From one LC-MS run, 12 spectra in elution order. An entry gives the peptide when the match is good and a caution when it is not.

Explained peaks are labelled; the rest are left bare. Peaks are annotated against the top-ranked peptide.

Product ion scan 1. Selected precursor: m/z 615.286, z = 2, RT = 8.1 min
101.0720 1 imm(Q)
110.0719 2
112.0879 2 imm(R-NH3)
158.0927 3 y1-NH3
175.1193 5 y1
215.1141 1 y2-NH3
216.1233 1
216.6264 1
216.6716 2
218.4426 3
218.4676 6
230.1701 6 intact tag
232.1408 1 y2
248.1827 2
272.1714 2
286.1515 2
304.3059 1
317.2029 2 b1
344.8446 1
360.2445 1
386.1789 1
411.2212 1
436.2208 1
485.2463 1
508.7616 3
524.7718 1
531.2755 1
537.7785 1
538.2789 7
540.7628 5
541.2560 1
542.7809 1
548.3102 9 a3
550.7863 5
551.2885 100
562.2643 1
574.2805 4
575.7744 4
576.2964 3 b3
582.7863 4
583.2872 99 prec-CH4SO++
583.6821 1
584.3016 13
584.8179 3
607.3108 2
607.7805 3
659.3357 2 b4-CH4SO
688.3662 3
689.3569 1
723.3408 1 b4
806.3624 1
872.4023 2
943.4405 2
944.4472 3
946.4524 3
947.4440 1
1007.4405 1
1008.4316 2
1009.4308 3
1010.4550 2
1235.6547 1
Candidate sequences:
1. (tmt)-SC(cam)VM(ox)M(ox)QGR, probability 90%
Theoretical neutral mass: 1228.5565 Da
Intensity explained: 39%
Bonds covered: 5 of 7
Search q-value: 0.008
Protein's organism: Rattus norvegicus
Precursor neutral mass: 1228.557 Da

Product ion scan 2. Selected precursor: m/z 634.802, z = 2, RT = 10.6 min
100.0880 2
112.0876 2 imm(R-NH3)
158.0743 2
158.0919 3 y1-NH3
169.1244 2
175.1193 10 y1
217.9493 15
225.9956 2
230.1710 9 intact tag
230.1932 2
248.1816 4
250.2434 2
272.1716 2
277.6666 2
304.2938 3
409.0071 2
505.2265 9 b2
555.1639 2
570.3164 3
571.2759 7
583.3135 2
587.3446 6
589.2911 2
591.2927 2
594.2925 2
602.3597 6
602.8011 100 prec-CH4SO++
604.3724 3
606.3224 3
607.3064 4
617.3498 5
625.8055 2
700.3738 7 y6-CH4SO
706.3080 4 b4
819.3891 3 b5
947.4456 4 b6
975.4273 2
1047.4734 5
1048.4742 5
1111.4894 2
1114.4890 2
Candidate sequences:
1. (tmt)-C(cam)DSNLQM(ox)R, probability 90%
Theoretical neutral mass: 1267.5852 Da
Intensity explained: 60%
Bonds covered: 5 of 7
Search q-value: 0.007
Precursor neutral mass: 1267.589 Da

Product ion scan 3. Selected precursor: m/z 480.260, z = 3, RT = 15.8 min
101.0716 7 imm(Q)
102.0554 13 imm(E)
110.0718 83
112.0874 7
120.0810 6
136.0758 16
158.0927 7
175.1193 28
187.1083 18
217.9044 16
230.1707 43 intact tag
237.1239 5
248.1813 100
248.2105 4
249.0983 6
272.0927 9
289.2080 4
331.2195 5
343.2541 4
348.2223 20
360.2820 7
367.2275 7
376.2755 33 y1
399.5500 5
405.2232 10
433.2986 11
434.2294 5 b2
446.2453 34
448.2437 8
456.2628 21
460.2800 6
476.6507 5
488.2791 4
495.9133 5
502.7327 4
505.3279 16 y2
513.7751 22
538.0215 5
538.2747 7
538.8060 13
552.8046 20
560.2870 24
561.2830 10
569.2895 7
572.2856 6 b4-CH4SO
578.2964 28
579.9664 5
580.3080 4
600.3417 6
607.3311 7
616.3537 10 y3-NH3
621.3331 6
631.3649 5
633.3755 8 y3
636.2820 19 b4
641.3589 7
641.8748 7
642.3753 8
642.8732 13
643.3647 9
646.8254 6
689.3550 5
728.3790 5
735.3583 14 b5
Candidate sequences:
1. (tmt)-GM(ox)SDVAQEK(tmt), probability 90%
Theoretical neutral mass: 1437.7539 Da
Intensity explained: 20%
Bonds covered: 6 of 8
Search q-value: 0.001
Protein's organism: Rattus norvegicus
Precursor neutral mass: 1437.758 Da

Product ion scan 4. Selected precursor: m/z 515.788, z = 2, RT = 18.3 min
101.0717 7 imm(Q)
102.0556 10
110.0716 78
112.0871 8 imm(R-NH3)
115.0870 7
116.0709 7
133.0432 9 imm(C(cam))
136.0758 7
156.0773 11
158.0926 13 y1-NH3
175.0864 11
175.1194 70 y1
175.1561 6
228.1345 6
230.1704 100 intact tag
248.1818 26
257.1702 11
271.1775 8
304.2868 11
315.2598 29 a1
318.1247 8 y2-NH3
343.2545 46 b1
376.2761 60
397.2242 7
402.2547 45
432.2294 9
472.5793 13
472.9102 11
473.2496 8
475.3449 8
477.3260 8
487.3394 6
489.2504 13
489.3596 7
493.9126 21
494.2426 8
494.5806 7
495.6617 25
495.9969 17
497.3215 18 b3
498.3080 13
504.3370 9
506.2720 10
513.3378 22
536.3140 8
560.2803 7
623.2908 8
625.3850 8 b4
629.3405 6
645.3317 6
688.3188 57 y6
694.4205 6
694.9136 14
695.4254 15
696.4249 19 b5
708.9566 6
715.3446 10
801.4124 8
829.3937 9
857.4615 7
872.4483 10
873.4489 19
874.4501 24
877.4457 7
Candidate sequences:
1. (tmt)-LPGQAC(cam)R, probability 90%
Theoretical neutral mass: 1029.5592 Da
Intensity explained: 36%
Bonds covered: 5 of 6
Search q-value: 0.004
Precursor neutral mass: 1029.561 Da

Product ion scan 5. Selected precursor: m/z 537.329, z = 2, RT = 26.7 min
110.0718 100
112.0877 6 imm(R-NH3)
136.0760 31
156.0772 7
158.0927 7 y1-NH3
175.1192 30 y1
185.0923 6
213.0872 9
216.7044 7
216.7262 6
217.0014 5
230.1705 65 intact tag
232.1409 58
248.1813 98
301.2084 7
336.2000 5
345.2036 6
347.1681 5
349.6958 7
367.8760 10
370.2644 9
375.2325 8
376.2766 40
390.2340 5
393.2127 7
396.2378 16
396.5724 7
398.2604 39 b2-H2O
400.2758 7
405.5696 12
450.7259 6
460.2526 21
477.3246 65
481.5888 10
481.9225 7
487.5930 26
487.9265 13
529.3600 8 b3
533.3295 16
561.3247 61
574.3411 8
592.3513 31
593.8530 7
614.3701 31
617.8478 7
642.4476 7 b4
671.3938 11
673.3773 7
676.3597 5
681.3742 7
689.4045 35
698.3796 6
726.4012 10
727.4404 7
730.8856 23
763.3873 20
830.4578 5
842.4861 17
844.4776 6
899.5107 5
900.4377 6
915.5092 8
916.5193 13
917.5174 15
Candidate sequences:
1. (tmt)-SVLLQER, probability 55%
Precursor neutral mass: 1072.643 Da

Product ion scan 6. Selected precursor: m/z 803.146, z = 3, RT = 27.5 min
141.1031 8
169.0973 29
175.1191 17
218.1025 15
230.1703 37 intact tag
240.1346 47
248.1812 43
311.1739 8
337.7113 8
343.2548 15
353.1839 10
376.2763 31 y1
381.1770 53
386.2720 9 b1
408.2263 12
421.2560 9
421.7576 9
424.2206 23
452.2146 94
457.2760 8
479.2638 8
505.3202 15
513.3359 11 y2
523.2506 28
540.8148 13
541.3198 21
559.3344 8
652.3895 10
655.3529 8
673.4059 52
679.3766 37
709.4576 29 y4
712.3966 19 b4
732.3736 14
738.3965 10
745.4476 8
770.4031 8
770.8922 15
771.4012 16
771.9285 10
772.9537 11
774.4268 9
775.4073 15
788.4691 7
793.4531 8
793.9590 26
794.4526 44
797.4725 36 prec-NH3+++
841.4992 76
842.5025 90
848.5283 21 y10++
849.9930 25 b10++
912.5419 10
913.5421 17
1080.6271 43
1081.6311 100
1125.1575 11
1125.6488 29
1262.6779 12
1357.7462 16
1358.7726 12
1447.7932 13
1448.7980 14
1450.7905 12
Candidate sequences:
1. (tmt)-RNPDTQWITK(tmt)PVHK(tmt), probability 90%
Theoretical neutral mass: 2406.4104 Da
Intensity explained: 15%
Bonds covered: 5 of 13
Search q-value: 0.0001
Precursor neutral mass: 2406.416 Da

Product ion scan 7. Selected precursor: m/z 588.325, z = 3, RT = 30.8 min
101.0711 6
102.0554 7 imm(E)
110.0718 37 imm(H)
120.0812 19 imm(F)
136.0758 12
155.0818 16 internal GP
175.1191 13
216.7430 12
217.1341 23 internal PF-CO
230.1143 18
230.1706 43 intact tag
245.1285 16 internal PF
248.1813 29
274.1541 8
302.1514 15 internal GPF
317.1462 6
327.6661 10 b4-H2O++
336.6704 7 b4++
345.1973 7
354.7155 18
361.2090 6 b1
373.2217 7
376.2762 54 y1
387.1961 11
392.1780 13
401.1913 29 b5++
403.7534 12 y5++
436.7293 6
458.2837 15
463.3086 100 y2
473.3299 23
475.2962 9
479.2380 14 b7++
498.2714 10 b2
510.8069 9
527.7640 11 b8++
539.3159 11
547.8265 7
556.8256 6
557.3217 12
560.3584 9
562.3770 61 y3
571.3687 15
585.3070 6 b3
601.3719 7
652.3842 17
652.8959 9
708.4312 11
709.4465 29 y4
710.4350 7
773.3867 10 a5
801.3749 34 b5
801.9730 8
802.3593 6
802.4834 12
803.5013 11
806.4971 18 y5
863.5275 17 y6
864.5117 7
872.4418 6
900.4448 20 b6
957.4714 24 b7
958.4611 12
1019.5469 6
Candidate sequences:
1. (tmt)-MHSSEVGPFVSK(tmt), probability 99%
Theoretical neutral mass: 1761.9489 Da
Intensity explained: 62%
Bonds covered: 11 of 11
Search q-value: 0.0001
Protein's organism: Rattus norvegicus
Precursor neutral mass: 1761.953 Da

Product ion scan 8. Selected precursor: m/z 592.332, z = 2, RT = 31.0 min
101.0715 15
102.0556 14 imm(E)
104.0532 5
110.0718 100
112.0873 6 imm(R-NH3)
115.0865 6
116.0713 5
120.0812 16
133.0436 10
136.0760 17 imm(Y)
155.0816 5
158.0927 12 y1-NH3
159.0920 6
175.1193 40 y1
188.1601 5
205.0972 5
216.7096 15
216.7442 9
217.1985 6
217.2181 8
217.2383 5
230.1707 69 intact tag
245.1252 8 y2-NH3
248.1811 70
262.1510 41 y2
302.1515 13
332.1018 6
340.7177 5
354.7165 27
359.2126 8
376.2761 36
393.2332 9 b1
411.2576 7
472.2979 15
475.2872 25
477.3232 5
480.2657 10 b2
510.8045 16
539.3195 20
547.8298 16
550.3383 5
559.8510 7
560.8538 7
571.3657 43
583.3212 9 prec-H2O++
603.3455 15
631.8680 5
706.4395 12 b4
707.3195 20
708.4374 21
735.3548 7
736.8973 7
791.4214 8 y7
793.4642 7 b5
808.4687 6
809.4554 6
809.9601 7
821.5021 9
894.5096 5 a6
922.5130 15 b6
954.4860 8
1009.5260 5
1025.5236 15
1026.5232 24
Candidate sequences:
1. (tmt)-YSILSESR, probability 98%
Theoretical neutral mass: 1182.6447 Da
Intensity explained: 28%
Bonds covered: 6 of 7
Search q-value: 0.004
Protein's organism: Rattus norvegicus
Precursor neutral mass: 1182.649 Da

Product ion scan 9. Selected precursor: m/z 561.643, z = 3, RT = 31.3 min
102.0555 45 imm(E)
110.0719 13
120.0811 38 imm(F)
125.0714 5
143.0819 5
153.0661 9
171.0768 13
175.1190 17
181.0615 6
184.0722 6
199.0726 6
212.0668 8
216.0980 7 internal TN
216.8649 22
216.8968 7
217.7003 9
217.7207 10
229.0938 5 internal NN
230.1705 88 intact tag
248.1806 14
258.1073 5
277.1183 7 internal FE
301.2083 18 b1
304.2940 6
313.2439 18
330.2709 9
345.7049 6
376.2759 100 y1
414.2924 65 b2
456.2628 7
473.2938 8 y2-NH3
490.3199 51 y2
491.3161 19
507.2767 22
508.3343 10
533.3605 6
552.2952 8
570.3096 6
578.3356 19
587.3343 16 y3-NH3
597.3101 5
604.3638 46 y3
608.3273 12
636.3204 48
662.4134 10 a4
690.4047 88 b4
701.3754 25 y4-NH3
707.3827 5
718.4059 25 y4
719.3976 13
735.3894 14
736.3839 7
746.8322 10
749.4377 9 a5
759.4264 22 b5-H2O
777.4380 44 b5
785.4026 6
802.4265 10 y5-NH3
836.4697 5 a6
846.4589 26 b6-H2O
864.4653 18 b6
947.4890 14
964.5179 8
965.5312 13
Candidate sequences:
1. (tmt)-ALFESSTNNNK(tmt), probability 99%
Theoretical neutral mass: 1681.9041 Da
Intensity explained: 63%
Bonds covered: 9 of 10
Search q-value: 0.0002
Precursor neutral mass: 1681.907 Da

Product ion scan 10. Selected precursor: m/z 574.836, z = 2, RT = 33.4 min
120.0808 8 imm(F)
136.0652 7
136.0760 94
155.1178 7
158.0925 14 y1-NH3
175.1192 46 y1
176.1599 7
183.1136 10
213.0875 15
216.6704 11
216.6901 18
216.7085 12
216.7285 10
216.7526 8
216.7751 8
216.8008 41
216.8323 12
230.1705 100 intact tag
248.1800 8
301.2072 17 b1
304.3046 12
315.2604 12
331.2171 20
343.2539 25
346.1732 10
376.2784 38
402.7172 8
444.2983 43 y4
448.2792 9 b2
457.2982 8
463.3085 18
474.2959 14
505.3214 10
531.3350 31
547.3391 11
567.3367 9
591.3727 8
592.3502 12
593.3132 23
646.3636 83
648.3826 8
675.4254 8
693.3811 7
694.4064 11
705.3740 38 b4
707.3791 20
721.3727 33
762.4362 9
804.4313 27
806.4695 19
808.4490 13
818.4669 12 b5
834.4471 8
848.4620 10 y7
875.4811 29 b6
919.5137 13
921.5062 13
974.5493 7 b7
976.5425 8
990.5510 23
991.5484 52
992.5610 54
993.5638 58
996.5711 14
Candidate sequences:
1. (tmt)-AFQELGVR, probability 95%
Theoretical neutral mass: 1147.6552 Da
Intensity explained: 25%
Bonds covered: 6 of 7
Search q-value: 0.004
Precursor neutral mass: 1147.657 Da
Probably mixed in: (tmt)-TFDQLSPDESK(tmt), 3+, precursor 575.64. Ions: y1 376.28, y2 463.31, y3 592.35, b3 593.31, y4 707.38, b4 721.37, y5 804.43

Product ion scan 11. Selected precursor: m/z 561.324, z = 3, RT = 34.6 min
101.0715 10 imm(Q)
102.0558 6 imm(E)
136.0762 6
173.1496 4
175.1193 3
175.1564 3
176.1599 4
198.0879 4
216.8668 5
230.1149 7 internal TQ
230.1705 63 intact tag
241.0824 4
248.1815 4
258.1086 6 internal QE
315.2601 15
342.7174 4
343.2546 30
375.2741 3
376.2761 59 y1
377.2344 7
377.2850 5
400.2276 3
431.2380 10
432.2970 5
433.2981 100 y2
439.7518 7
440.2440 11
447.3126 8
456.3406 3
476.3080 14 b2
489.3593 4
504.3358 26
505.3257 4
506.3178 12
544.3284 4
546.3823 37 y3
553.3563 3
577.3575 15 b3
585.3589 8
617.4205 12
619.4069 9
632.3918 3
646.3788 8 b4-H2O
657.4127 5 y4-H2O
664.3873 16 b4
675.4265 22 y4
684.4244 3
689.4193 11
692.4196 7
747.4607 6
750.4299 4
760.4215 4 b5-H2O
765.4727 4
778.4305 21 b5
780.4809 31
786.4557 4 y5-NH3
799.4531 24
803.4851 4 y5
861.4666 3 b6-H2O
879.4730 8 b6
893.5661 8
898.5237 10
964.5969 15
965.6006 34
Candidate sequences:
1. (tmt)-FVTSNTQELGK(tmt), probability 99%
Theoretical neutral mass: 1680.9452 Da
Intensity explained: 51%
Bonds covered: 9 of 10
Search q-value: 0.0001
Protein's organism: Rattus norvegicus
Precursor neutral mass: 1680.950 Da

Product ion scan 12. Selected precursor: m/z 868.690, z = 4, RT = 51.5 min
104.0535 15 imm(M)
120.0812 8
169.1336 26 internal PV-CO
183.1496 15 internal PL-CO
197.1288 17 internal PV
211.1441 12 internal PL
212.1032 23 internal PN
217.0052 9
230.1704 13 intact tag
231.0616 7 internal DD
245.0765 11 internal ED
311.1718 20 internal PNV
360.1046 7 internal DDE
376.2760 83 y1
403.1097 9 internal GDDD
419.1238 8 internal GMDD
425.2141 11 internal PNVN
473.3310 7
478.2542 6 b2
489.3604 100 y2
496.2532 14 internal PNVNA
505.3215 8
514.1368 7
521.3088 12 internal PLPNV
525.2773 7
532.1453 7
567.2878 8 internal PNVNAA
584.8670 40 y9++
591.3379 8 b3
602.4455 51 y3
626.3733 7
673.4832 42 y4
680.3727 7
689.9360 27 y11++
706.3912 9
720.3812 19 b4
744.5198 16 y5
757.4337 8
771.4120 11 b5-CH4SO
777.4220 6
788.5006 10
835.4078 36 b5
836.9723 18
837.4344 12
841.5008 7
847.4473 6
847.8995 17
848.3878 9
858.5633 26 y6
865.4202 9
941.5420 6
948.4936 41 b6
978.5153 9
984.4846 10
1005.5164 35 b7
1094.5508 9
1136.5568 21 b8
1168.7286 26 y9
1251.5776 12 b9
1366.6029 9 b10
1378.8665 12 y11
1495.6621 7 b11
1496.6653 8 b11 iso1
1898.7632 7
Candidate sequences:
1. (tmt)-TM(ox)LEDLGMDDEGDDDPVPLPNVNAAILK(tmt), probability 99%
Theoretical neutral mass: 3470.7202 Da
Intensity explained: 80%
Bonds covered: 18 of 27
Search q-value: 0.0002
Precursor neutral mass: 3470.731 Da

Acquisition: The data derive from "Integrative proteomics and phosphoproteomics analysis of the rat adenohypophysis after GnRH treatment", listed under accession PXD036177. In terms of species, the sample is from Rattus norvegicus. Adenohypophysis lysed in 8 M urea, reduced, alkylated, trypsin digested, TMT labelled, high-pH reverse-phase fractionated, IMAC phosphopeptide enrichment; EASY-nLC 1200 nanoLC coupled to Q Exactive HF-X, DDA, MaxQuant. Recorded for this sample: material: adenohypophysis; multiplexed conditions: negative control and GnRH (gonadorelin) treated. enzyme=trypsin. Fragmentation was carried out by HCD.